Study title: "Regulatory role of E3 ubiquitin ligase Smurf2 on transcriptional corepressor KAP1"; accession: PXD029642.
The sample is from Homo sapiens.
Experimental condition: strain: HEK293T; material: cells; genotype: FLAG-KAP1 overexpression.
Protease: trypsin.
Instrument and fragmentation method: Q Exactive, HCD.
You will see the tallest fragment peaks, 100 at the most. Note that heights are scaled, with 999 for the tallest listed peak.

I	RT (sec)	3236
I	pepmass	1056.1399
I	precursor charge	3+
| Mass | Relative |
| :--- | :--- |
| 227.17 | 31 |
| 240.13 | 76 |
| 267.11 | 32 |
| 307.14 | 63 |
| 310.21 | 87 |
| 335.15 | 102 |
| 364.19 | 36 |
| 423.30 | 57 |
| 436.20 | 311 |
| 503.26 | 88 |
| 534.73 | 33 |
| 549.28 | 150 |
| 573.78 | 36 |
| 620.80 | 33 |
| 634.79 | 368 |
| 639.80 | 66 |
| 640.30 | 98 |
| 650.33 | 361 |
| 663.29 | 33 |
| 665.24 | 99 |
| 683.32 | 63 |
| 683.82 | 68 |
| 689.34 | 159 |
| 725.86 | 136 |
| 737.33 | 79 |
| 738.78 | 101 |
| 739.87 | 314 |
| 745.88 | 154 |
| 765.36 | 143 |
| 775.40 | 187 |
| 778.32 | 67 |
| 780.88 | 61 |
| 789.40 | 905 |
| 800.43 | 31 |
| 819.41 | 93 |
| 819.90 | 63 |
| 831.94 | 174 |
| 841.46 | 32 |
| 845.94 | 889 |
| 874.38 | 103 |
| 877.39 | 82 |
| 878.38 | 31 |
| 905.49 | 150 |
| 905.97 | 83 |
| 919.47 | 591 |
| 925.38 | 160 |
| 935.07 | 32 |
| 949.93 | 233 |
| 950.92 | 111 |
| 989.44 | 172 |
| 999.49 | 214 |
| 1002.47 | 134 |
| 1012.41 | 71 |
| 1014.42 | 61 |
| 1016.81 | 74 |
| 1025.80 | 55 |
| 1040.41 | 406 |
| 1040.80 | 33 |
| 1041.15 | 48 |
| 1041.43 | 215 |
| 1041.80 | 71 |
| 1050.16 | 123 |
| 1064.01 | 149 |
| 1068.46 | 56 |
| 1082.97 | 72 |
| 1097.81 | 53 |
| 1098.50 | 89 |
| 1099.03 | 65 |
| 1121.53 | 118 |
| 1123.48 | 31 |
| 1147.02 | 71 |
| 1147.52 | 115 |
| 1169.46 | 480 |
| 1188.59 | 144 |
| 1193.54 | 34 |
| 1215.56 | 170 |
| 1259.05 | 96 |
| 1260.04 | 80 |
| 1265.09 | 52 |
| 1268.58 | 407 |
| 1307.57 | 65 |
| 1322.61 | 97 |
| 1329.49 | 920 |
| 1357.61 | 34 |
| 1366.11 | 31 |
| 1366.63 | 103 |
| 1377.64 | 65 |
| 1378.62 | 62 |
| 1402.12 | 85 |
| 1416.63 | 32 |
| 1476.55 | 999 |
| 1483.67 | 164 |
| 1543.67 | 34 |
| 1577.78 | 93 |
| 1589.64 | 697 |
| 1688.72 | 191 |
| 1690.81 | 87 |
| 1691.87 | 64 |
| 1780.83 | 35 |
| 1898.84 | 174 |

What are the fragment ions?
y2 = 335.15; y3 = 436.20; y4 = 549.28; y5 = 650.33; y6 = 765.36; y7 = 925.38; y8 = 1040.41; y9 = 1169.46; y10 = 1329.49; y10^2 = 665.24; y11 = 1476.55; y11^2 = 738.78; y12 = 1589.64; y13 = 1688.72; y15 = 1898.84; y15^2 = 949.93; y17^2 = 1082.97; y18^2 = 1147.02; y19^2 = 1215.56; y20^2 = 1265.09; y22^2 = 1402.12; y23^2 = 1483.67; y23^3 = 989.44; b3 = 364.19; b6 = 737.33; b8 = 1002.47; b10 = 1268.58; b10^2 = 634.79; b11^2 = 683.32; b12^2 = 739.87; b13 = 1577.78; b13^2 = 789.40; b14^2 = 845.94; b15^2 = 919.47; b16^2 = 999.49; b17^2 = 1064.01; b18^2 = 1121.53; b20^2 = 1259.05; b22^2 = 1366.11; b23^2 = 1416.63; b13-17^2 = 780.88; b22-17^2 = 1357.61; int HE = 267.11; int PLV = 310.21; int PLVL = 423.30; b11^2 M+1 = 683.82; y18^2 M+1 = 1147.52

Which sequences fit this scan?
* TVYC(+57.02)NVHKHEPLVLFC(+57.02)ES(+27.99)C(+57.02)DTLTC(+57.02)R (0.90)